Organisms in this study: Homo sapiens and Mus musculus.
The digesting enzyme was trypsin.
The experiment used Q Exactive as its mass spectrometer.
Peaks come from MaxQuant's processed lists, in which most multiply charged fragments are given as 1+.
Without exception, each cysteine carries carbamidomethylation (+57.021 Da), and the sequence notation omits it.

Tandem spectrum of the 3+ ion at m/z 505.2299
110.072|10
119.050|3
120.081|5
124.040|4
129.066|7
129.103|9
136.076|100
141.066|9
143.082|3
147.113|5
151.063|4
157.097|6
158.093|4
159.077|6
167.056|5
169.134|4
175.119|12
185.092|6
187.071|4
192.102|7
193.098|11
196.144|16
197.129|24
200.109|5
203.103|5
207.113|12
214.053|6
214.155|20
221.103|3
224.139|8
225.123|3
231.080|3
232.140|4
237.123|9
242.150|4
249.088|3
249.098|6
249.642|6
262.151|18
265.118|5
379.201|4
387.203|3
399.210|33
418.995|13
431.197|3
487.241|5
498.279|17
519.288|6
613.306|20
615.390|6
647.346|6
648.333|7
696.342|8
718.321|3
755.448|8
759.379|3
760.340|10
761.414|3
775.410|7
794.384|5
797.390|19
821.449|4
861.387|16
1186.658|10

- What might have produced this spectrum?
  QLYTM[Oxidation]TM[Oxidation]DVHSR
P(correct): 0.99

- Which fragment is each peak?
  m/z 175.119: y1
m/z 262.151: y2
m/z 399.210: y3
m/z 200.109: y3^2
m/z 498.279: y4
m/z 249.642: y4^2
m/z 613.306: y5
m/z 760.340: y6
m/z 861.387: y7
m/z 431.197: y7^2
m/z 242.150: b2
m/z 158.093: y1-17
m/z 696.342: y6-64
m/z 797.390: y7-64
m/z 224.139: b2-18
m/z 225.123: b2-17
m/z 387.203: b3-18
m/z 214.155: a2
m/z 231.080: internal TM[Oxidation]-18
m/z 237.123: internal YT-28
m/z 249.088: internal TM[Oxidation]
m/z 265.118: internal YT
m/z 110.072: Imm-H
m/z 136.076: Imm-Y

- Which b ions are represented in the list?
  b2.

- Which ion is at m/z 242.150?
  The identity of the m/z 242.150 peak is b2: the first 2 residues (QL), charge 1+.

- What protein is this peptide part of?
  RNA cytidine acetyltransferase (Nat10, Q8K224, Mus musculus), residues 159 to 170.